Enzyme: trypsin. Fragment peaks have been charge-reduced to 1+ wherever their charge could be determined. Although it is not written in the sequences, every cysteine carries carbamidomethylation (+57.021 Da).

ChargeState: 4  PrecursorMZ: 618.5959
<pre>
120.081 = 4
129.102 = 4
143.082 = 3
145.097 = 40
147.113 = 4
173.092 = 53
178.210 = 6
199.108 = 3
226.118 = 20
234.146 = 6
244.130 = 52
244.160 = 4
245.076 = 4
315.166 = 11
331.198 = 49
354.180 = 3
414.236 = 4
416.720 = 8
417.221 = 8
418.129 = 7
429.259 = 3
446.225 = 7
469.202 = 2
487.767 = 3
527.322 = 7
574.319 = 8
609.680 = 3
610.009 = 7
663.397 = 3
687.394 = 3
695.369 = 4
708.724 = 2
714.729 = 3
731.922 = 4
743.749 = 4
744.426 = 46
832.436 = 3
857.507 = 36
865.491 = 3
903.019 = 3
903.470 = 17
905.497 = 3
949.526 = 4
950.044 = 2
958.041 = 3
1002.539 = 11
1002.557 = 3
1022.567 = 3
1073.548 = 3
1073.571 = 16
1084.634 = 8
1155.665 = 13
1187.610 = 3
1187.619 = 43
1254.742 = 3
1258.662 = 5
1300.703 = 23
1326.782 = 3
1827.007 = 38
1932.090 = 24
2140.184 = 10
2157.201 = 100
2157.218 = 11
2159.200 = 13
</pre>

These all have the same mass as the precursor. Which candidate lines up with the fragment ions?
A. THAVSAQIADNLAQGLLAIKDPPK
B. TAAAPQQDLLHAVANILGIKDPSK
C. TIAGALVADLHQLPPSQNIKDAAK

The answer is B.

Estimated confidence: 99%
Marked peaks:
129.102,y1-18
143.082,int(AA)
145.097,a2
147.113,y1
173.092,b2
226.118,b3-18
234.146,y2
244.130,b3
315.166,b4
331.198,y3
354.180,int(PQQ)
414.236,int(GIKD)
429.259,y8(2+)
446.225,y4
469.202,int(PQQD)
574.319,y5
663.397,y13(2+)
695.369,int(PQQDLL)
731.922,y14(2+)
744.426,y7
857.507,y8
949.526,b19(2+)
958.041,y18-17(2+)
1084.634,y10
1155.665,y11
1254.742,y12
1932.090,y18
2140.184,y20-17
2157.201,y20